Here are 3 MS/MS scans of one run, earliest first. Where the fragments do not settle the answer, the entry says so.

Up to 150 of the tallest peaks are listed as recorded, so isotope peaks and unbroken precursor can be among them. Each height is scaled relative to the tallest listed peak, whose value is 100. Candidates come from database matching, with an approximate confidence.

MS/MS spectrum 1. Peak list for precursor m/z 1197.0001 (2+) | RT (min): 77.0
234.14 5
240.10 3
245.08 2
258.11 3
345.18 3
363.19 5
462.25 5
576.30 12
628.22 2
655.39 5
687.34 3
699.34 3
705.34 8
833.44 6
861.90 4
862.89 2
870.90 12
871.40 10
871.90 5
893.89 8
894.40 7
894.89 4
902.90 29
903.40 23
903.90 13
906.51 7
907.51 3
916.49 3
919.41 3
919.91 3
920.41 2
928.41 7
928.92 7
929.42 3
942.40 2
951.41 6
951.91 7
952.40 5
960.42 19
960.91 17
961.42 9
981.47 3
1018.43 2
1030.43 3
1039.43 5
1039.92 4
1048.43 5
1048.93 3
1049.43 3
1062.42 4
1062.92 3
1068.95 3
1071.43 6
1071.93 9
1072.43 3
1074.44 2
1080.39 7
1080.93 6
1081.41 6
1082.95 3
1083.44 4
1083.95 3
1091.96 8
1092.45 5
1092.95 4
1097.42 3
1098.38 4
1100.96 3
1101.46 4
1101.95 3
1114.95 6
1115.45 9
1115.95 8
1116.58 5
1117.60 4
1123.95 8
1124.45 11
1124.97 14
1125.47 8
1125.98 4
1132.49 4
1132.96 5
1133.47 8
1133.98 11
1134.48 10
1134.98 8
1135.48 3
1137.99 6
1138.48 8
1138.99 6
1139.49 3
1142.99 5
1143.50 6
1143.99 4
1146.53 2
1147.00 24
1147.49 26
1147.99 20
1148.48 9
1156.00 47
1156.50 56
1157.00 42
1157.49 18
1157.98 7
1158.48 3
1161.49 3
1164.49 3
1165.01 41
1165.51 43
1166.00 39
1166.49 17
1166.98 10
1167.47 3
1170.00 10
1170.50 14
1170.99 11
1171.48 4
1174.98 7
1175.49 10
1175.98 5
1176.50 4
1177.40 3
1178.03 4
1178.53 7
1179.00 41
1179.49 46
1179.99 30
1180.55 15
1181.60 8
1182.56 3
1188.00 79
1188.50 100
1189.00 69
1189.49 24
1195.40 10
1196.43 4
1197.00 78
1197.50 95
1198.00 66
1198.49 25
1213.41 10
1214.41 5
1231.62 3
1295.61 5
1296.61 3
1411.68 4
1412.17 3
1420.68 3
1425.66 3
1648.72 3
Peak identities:
y2	234.14
b2-18	240.10
b2	258.11
y3-18	345.18
y3	363.19
y4	462.25
y5	576.30
b6-18	628.22
y6-18	687.34
y6	705.34
y7	833.44
y16-64(2+)	870.90
y16-64(2+)+i	871.40
y16-64(2+)+2i	871.90
y16-18(2+)	893.89
y16-18(2+)+i	894.40
y16-18(2+)+2i	894.89
y16(2+)	902.90
y16(2+)+i	903.40
y16(2+)+2i	903.90
y17-64(2+)	928.41
y17-64(2+)+i	928.92
y17-64(2+)+2i	929.42
y17-18(2+)	951.41
y17-18(2+)+i	951.91
y17-18(2+)+2i	952.40
y17(2+)	960.42
y17(2+)+i	960.91
y17(2+)+2i	961.42
b19-18(2+)	1071.43
b19-17(2+)	1071.93
b19-17(2+)+i	1072.43
b10-18	1080.39
b10	1098.38
b20-18(2+)	1114.95
b20-18(2+)+i	1115.45
b20-18(2+)+2i	1115.95
y10-64	1116.58
b20(2+)	1123.95
b20(2+)+i	1124.45
y20(2+)	1132.49
precursor-64(2+)	1165.01
precursor-64(2+)+i	1165.51
precursor-64(2+)+2i	1166.00
precursor-64(2+)+3i	1166.49
precursor-18(2+)	1188.00
precursor-18(2+)+i	1188.50
precursor-18(2+)+2i	1189.00
precursor-18(2+)+3i	1189.49
precursor(2+)	1197.00
precursor(2+)+i	1197.50
precursor(2+)+2i	1198.00
b11	1213.41
b11+i	1214.41
y11-64	1231.62
y11	1295.61
y11+i	1296.61
y14	1648.72
Call: EQTDDGVSVEDTVM[+15.9949]KENVESK plus a calcium ion in place of two protons (+37.947 Da), site not determined [fairly high, 90%]

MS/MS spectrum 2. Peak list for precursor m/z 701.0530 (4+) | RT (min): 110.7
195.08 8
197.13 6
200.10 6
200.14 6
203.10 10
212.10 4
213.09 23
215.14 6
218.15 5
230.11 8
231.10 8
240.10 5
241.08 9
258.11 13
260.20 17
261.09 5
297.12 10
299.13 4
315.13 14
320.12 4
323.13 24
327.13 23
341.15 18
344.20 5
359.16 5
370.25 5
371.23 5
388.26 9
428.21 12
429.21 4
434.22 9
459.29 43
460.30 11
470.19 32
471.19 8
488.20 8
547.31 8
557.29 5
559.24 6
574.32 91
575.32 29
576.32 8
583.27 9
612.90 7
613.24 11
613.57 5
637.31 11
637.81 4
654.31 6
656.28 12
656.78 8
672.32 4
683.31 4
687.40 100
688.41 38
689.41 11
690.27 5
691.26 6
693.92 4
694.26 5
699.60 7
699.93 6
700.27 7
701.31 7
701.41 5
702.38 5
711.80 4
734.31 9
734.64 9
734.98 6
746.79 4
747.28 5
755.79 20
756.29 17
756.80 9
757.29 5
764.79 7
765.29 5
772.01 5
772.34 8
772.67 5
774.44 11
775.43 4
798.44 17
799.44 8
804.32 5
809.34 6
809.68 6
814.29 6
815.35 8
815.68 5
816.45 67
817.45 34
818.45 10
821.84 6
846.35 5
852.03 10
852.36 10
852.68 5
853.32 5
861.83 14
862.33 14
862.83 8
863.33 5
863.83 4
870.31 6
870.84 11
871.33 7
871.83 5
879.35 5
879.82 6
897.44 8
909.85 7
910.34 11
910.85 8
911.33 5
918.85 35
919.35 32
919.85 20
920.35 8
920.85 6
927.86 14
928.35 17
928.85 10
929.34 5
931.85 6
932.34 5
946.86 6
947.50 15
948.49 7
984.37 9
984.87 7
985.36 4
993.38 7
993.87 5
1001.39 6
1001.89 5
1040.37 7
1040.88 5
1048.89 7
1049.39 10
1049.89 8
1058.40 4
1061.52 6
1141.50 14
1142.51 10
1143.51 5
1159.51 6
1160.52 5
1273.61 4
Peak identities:
internal-AQ	200.10
internal-AK	200.14
a2	203.10
internal-TQ-18	212.10
b2-18	213.09
internal-TQ	230.11
b2	231.10
internal-QE-18	240.10
internal-QE	258.11
y2	260.20
internal-ME	261.09
internal-DAQ	315.13
internal-PDN	327.13
b3-18	341.15
y6(2+)	344.20
b3	359.16
y3-18	370.25
y3-17	371.23
y3	388.26
internal-IDAQ	428.21
internal-IDAQ+i	429.21
y4	459.29
y4+i	460.30
b4-18	470.19
b4-18+i	471.19
b4	488.20
y5-17	557.29
y5	574.32
y5+i	575.32
y5+2i	576.32
b5-18	583.27
y11(2+)	637.31
y11(2+)+i	637.81
b6-18	654.31
b6	672.32
y6	687.40
y6+i	688.41
y6+2i	689.41
y12-18(2+)	711.80
y19(3+)	734.31
y19(3+)+i	734.64
y19(3+)+2i	734.98
b13-18(2+)	755.79
b13-18(2+)+i	756.29
b13(2+)	764.79
b13(2+)+i	765.29
y20(3+)	772.01
y20(3+)+i	772.34
y20(3+)+2i	772.67
y7-18	798.44
y7-18+i	799.44
b14-18(2+)	804.32
y7	816.45
y7+i	817.45
y7+2i	818.45
y14(2+)	821.84
b15-18(2+)	861.83
b15-18(2+)+i	862.33
b15-18(2+)+2i	862.83
b15-18(2+)+3i	863.33
b15(2+)	870.84
b15(2+)+i	871.33
b15(2+)+2i	871.83
y15(2+)	879.35
b8-18	897.44
b16-18(2+)	918.85
b16-18(2+)+i	919.35
b16-18(2+)+2i	919.85
b16-18(2+)+3i	920.35
b16(2+)	927.86
b16(2+)+i	928.35
b16(2+)+2i	928.85
y8	947.50
y8+i	948.49
b17-18(2+)	984.37
b17-18(2+)+i	984.87
b17-18(2+)+2i	985.36
b17(2+)	993.38
b17(2+)+i	993.87
y17(2+)	1001.39
y17(2+)+i	1001.89
b18-18(2+)	1048.89
b18-18(2+)+i	1049.39
b18-18(2+)+2i	1049.89
y9	1061.52
b10-18	1141.50
b10-18+i	1142.51
b10-18+2i	1143.51
b10	1159.51
b10+i	1160.52
y11	1273.61
Call: ETQELAKDEDMAEPDNMEIDAQIK plus a potassium ion in place of a proton (+37.956 Da), site not determined [fairly high, 90%]

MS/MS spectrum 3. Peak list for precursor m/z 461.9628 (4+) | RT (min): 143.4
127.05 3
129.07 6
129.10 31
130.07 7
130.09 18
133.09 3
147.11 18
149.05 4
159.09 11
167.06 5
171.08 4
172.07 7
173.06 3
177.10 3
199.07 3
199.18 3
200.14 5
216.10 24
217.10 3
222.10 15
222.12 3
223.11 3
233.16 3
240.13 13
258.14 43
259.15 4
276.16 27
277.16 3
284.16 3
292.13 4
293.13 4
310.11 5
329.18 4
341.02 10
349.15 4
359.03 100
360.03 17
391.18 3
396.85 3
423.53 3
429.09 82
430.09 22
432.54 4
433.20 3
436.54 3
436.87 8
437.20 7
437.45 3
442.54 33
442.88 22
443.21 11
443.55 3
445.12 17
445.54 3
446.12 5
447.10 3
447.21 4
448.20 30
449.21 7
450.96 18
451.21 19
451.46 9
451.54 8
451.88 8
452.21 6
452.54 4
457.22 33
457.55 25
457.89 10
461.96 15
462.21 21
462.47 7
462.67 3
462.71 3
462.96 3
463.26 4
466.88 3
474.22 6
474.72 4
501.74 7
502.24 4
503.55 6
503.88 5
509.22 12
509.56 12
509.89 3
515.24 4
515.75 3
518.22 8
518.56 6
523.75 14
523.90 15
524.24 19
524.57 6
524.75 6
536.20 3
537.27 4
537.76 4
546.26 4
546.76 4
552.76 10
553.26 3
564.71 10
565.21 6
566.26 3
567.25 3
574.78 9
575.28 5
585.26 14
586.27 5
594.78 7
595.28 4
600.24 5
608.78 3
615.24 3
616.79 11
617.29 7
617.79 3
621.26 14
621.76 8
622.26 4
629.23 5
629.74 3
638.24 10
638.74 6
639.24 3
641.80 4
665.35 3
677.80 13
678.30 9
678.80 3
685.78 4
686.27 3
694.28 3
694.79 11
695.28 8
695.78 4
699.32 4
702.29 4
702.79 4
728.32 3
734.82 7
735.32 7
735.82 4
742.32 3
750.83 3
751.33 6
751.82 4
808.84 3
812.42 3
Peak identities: -
Call: no confident match

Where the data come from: Taxon: Arabidopsis thaliana. Recorded for this sample: material: seedling nuclei; time: 10 days old; genotype: DEK3-GFP wild type; treatment: GFP immunoprecipitation; extract: anti-GFP pull-down of cross-linked nuclear extract. Digestion was done with trypsin. Note that the data were acquired on Q Exactive with HCD fragmentation.